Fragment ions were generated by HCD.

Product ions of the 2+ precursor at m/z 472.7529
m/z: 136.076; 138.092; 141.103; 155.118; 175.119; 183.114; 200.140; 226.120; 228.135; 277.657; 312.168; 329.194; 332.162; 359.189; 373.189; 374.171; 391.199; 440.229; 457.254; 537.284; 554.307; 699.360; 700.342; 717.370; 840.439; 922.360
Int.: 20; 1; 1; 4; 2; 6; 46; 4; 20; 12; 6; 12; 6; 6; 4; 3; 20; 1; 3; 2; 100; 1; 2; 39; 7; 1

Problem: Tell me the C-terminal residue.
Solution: It is arginine (R).

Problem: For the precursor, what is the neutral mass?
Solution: The m/z less the proton mass (1.00728), all multiplied by 2, is 943.491 Da.

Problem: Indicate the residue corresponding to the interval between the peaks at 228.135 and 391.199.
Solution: Difference 163.064, in line with tyrosine (Y) (residue mass 163.063).

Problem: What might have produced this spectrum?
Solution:
#1 NLYPQPGR (secure, 99%)

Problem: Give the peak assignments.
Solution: Imm-Y at 136.076; y1 at 175.119; a2 at 200.140; internal PQ at 226.120; b2 at 228.135; y5^2 at 277.657; y3-NH3 at 312.168; y3 at 329.194; y6^2 at 359.189; b3-H2O at 373.189; b3-NH3 at 374.171; b3 at 391.199; y4-NH3 at 440.229; y4 at 457.254; y5-NH3 at 537.284; y5 at 554.307; y6-NH3 at 700.342; y6 at 717.370

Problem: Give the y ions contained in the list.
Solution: y1, y3, y4, y5 and y6.